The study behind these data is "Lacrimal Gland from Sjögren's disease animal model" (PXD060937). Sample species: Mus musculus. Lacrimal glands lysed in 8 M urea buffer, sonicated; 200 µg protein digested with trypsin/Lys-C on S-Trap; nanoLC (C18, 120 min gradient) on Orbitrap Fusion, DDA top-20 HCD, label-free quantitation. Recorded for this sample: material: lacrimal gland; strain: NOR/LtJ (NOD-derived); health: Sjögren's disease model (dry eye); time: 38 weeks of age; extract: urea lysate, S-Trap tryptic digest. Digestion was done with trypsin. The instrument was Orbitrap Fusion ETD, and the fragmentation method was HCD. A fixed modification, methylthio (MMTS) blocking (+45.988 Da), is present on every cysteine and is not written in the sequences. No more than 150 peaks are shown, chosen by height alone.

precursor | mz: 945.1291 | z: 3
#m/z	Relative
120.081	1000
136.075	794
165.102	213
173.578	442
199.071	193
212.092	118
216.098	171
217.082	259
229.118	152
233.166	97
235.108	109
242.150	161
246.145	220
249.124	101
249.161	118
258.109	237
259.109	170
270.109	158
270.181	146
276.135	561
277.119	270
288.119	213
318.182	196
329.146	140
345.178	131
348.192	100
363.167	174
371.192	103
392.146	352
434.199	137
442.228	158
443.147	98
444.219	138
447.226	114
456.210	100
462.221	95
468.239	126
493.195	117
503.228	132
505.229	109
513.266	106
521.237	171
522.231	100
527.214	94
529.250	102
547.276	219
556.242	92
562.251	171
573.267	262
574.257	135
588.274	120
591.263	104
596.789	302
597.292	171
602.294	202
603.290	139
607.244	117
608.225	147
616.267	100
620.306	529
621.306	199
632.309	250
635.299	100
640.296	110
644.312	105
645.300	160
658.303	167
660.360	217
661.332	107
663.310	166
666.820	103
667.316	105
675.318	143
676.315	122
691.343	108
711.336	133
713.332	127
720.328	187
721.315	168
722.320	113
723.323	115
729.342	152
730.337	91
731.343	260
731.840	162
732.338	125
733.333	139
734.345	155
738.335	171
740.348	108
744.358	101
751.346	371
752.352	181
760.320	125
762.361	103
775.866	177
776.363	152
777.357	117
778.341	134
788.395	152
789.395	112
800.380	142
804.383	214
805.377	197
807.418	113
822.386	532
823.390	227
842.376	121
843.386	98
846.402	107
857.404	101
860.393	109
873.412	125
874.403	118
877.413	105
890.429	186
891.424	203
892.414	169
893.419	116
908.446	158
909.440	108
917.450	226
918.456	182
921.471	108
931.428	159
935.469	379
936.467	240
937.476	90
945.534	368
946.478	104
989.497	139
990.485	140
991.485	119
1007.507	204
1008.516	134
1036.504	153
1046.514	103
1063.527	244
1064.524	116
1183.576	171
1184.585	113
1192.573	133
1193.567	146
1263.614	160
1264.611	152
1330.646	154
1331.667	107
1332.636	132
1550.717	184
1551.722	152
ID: FQSSAVMALQEASEAYLVGLFEDTNL
Conf.: 0.99
Lower-ranked matches: none
Elemental formula: C126H193N29O43S
Mass error: +4.5 ppm
Intensity explained: 53%
Backbone bonds with an ion: 17 of 25
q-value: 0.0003
Precursor neutral mass: 2832.365 Da
Cleavage: one end was not made by the enzyme
Peak annotations: 120.081 [immonium F] | 136.075 [immonium Y] | 276.135 [b_2] | 822.386 [b_8] | 620.306 [b_6] | 935.469 [b_9] | 751.346 [b_7] | 392.146 [int. FED] | 277.119 [int. FE] | 217.082 [int. SE] | 1063.527 [b_10] | 936.467 [b_9 isotope] | 258.109 [int. QE] | 823.390 [b_8 isotope] | 917.450 [b_9-H2O] | 246.145 [y_2] | 804.383 [b_8-H2O] | 288.119 [int. EAS] | 1007.507 [y_9] | 602.294 [b_6-H2O] | 621.306 [b_6 isotope] | 318.182 [int. GLF] | 199.071 [int. SE-H2O] | 720.328 [y_6-H2O] | 890.429 [y_8-H2O] | 1550.717 [b_15] | 918.456 [b_9-H2O isotope] | 752.352 [b_7 isotope] | 363.167 [b_3] | 738.335 [y_6] | 216.098 [int. QS] | 521.237 [b_5] | 259.109 [b_2-NH3] | 242.150 [int. LQ] | 1263.614 [b_12] | 442.228 [int. ALQE] | 908.446 [y_8] | 270.109 [int. EAS-H2O] | 229.118 [y_2-NH3] | 1264.611 [b_12 isotope] | 1551.722 [b_15 isotope] | 270.181 [int. LVG] | 1193.567 [b_11 isotope] | 990.485 [y_9-NH3] | 329.146 [int. QEA] | 989.497 [y_9-H2O] | 733.333 [b_7-H2O] | 1008.516 [y_9 isotope] | 1192.573 [b_11] | 503.228 [b_5-H2O] | 1332.636 [b_13-H2O] | 345.178 [int. SSAV] | 991.485 [y_9-NH3 isotope] | 493.195 [int. FEDT] | 1064.524 [b_10 isotope] | 447.226 [int. GLFE] | 235.108 [int. AY] | 505.229 [int. LFED] | 591.263 [y_5] | 371.192 [int. LQE] | 249.124 [int. FE-CO] | 348.192 [int. AYL] | 462.221 [y_4] | 937.476 [b_9 2nd isotope]